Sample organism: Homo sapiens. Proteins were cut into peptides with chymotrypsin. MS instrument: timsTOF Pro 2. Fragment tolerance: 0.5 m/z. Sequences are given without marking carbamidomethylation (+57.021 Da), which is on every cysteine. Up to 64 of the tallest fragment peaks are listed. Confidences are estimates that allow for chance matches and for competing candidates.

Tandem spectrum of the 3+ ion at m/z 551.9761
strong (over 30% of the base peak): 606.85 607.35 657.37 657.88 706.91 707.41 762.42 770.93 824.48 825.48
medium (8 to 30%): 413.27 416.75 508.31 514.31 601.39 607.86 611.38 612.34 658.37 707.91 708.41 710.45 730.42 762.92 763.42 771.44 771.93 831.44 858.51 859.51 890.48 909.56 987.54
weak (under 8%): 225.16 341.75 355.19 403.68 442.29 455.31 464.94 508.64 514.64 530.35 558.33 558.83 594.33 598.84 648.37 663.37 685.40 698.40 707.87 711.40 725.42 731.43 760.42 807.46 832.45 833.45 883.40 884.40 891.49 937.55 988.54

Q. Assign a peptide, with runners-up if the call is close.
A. IQVTPQEKEAIERL
Confidence: firm

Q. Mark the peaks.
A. y10^2 = 606.85, y12^2 = 706.91, y11^2 = 657.37, y13^2 = 770.93, b13^3 or y13-H2O^3 = 508.31, y6 = 730.42, y5 = 601.39, y7 = 858.51, y13^3 = 514.31, y8 = 987.54, y6 isotope = 731.43, y9^2 = 558.33, y4 = 530.35, b4 = 442.29, y8 isotope = 988.54, b2-NH3 = 225.16

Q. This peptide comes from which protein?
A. UV excision repair protein RAD23 homolog A (RAD23A, P54725), residues 314 to 327 (shared; other genes: 1).